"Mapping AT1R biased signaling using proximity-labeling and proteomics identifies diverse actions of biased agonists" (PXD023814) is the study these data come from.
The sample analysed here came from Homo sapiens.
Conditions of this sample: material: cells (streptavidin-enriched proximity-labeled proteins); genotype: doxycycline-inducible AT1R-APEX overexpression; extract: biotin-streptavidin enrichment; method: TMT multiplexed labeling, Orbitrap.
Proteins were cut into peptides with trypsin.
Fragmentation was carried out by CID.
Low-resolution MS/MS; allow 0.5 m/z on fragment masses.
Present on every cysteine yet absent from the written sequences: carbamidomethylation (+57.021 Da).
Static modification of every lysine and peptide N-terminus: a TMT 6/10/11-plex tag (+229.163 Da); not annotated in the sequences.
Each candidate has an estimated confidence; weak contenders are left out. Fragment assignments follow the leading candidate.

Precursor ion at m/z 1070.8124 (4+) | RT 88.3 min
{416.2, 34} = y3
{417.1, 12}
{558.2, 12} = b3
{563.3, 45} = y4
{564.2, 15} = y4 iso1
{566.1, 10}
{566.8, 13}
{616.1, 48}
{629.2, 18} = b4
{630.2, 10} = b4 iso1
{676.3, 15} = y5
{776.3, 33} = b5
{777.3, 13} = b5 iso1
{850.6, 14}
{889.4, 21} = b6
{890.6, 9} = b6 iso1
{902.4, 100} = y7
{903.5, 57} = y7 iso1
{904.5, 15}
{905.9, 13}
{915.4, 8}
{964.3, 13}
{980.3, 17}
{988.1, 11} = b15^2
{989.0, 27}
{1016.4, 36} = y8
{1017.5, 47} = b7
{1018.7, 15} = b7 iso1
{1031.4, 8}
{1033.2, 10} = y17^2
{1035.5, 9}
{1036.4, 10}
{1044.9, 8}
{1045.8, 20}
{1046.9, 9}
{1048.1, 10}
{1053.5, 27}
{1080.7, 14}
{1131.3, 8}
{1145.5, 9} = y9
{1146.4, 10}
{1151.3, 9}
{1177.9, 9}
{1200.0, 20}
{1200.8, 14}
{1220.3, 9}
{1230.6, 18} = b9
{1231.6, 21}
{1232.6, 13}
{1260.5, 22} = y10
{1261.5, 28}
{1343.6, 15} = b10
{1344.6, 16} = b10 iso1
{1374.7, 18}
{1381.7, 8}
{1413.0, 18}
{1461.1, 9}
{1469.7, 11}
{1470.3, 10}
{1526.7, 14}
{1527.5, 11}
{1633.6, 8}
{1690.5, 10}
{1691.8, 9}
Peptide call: TNIAFLQNVLNNQQFLAGTVDTQFIDENPELFQLR (highly likely, 90%)
Chemical formula: C190[13C]4H300N49[15N]O59 | Mass error: +2.1 ppm | Backbone bonds with an ion: 16 of 34 | Protein match: Pyruvate carboxylase, mitochondrial (PC, P11498) | Location: 457-491